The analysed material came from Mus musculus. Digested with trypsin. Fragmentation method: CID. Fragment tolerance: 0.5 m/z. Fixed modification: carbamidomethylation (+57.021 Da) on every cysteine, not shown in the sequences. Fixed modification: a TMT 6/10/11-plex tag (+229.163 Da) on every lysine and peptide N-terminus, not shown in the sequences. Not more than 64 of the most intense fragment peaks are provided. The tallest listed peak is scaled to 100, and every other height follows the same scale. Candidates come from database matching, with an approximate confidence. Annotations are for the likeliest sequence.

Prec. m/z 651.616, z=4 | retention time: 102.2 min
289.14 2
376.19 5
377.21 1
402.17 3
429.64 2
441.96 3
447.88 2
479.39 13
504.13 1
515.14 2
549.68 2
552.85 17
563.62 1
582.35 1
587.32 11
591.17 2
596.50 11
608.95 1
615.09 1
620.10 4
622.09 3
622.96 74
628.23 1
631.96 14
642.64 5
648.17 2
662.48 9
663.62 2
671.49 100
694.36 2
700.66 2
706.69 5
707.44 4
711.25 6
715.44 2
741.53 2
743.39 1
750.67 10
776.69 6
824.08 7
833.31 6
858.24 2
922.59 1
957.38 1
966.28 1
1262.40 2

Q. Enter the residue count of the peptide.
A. Residues: 21.

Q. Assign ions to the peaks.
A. 376.19 -> y1 | 591.17 -> y3 | 622.96 -> y10 2+ | 671.49 -> y11 2+ | 750.67 -> y13 2+ | 824.08 -> y14 2+ | 479.39 -> b7 2+ | 552.85 -> b8 2+ | 596.50 -> b9 2+ | 631.96 -> b10 2+ | 662.48 -> y11-H2O 2+ | 377.21 -> y1 M+1

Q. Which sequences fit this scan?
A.
#1 INCVAAVFSAPPFPAAIGSQK | confident, 99%

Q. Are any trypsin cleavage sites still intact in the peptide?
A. Zero missed sites.

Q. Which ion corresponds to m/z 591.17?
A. Identity of m/z 591.17: y3 - the last 3 residues (SQK), charge 1+.

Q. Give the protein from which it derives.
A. PH and SEC7 domain-containing protein 3 (Psd3, Q2PFD7), residues 882 to 902.